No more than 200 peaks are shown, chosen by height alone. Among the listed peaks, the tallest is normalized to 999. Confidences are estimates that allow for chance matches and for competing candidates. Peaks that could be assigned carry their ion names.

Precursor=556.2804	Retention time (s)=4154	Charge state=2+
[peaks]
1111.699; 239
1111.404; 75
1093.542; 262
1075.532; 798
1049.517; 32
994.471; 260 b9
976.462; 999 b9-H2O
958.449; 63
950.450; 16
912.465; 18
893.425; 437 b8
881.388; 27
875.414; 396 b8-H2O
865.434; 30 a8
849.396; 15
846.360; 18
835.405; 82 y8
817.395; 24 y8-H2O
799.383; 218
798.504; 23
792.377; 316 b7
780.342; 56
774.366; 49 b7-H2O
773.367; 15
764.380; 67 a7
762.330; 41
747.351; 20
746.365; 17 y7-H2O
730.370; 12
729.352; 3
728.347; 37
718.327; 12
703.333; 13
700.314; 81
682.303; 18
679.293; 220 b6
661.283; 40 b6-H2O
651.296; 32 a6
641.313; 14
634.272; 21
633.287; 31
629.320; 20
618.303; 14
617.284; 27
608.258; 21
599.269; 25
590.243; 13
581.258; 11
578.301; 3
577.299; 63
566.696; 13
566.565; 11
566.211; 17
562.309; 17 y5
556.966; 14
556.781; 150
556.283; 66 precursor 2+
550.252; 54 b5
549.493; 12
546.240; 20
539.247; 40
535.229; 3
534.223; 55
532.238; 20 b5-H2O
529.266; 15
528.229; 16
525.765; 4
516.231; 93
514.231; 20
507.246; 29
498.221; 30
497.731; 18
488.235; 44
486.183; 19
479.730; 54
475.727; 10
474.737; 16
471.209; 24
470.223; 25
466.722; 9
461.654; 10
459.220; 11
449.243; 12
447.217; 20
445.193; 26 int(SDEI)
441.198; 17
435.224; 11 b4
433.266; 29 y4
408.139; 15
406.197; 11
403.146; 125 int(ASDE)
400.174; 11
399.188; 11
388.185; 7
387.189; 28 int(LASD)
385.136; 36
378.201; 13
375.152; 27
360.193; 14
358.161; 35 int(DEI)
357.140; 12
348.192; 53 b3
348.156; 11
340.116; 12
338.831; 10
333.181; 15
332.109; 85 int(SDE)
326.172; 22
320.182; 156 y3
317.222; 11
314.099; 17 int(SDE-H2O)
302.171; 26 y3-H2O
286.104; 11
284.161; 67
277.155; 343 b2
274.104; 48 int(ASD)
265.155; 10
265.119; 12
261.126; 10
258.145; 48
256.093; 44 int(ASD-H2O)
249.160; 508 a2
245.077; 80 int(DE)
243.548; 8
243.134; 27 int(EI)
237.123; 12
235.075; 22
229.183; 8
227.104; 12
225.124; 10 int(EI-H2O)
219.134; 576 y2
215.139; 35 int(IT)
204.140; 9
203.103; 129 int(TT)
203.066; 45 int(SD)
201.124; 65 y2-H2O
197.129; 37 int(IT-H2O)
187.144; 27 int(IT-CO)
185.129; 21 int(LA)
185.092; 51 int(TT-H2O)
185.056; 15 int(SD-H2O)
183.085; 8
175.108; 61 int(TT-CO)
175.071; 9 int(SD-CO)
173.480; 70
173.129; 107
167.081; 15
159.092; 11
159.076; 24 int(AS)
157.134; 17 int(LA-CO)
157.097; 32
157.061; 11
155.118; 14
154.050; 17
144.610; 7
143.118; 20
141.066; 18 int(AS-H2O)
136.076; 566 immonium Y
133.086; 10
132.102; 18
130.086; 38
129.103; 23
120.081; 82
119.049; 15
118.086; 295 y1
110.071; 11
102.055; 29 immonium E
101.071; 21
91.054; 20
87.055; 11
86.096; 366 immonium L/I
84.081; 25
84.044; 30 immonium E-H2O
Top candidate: YLASDEITTV
Conf.: 99%
Modified residues: none; Elemental formula: C49H78N10O19; Theoretical neutral mass: 1110.5445 Da; Error: +1.6 ppm; Bonds covered: 8 of 9; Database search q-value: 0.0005; Source protein: Dynamin-like GTPase OPA1, mitochondrial (OPA1, O60313); Protein positions: 808-817; Protein's organism: Homo sapiens; Neutral mass: 1110.546 Da; Order not shown by the fragments: Y1-L2

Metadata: The sample material stems from Homo sapiens. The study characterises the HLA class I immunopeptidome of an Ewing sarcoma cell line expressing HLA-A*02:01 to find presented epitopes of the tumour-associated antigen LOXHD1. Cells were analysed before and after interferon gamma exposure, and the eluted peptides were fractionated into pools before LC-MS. Sample conditions: run type: fraction series; strain: SK-N-MC expressing HLA-A*02:01; material: cells; health: Ewing sarcoma; treatment: untreated; extract: HLA class I peptides (bb7.2 immunoprecipitation); fraction: 8. These peptides were analyzed without prior protease digestion. Measured on Orbitrap Fusion.